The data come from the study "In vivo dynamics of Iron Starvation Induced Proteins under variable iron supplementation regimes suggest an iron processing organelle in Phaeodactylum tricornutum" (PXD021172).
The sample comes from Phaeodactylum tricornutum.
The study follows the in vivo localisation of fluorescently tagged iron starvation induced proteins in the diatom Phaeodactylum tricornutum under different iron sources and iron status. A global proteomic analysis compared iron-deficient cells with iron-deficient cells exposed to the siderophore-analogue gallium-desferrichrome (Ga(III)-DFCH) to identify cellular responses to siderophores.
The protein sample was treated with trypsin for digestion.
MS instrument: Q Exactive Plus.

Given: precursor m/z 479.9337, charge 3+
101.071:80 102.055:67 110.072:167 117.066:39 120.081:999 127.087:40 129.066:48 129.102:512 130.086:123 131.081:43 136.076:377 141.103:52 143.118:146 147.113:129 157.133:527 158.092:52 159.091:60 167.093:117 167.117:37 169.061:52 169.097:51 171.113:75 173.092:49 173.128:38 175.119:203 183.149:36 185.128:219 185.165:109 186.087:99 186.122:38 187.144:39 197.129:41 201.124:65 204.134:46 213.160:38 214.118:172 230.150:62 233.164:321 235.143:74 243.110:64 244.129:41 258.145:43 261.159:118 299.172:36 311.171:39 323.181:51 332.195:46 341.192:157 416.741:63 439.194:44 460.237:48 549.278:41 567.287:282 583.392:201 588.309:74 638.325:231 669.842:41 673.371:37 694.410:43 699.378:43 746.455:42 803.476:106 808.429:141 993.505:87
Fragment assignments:
imm Q	101.071
imm E	102.055
imm H	110.072
imm F	120.081
y1-H2O	129.102
y1-NH3	130.086
internal AP-CO	141.103
internal LG-CO	143.118
y1	147.113
a2	157.133
internal GQ-CO	158.092
b2-H2O	167.117
internal AP	169.097
internal LG	171.113
b2	185.128
internal GQ	186.087
internal LF-CO	233.164
internal GQG	243.110
internal LF	261.159
internal LGQ	299.172
y2-H2O	323.181
b3	332.195
y2	341.192
y8-NH3^2	460.237
y4-H2O	549.278
y4	567.287
y5	638.325
y7	808.429
y9	993.505
Peptide call: ALFLGQGIAPEH[Carbamidomethyl]K
Confidence: 75%
Precursor neutral mass: 1436.779 Da